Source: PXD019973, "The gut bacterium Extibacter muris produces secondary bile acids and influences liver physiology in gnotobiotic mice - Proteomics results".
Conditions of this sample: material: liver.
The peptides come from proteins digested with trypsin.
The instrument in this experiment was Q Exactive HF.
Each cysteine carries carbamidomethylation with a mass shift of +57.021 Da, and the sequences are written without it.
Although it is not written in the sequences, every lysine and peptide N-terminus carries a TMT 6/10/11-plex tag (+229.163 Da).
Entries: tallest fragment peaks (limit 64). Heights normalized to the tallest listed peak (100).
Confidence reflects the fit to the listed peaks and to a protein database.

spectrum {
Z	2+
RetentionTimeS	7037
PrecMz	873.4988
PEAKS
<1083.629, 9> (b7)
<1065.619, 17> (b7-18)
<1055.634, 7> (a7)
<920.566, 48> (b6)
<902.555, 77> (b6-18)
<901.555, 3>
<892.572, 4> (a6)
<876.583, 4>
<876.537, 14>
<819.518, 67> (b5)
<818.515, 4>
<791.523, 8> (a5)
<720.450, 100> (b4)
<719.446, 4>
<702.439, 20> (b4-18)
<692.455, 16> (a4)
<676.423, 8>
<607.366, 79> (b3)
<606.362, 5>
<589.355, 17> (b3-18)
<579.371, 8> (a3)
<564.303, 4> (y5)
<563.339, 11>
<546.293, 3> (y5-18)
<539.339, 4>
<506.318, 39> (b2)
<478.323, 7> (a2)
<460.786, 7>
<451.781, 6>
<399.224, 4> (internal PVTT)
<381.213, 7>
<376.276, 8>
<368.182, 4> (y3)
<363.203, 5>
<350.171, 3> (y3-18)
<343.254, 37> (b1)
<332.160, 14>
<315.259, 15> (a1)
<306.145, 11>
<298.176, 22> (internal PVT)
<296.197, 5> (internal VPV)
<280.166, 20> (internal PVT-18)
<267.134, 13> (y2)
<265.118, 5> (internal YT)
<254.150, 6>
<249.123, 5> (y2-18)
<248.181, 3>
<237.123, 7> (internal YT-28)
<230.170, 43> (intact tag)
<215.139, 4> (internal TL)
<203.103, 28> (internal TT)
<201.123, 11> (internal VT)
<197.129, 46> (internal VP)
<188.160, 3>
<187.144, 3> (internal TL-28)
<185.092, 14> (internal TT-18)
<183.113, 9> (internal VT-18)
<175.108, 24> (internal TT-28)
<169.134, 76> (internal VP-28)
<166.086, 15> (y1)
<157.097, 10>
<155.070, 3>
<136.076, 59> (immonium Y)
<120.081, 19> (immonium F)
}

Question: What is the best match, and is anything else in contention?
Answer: {"LYTLVTYVPVTTF": "99%"}

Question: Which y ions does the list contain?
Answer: y1, y2, y3 and y5.

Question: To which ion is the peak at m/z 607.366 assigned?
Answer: m/z 607.366 is labelled b3, which refers to the first 3 residues (LYT), charge 1+.

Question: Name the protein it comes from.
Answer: Large ribosomal subunit protein eL31 (Rpl31, P62900), residues 102 to 114.

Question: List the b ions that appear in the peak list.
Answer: b1, b2, b3, b4, b5, b6 and b7.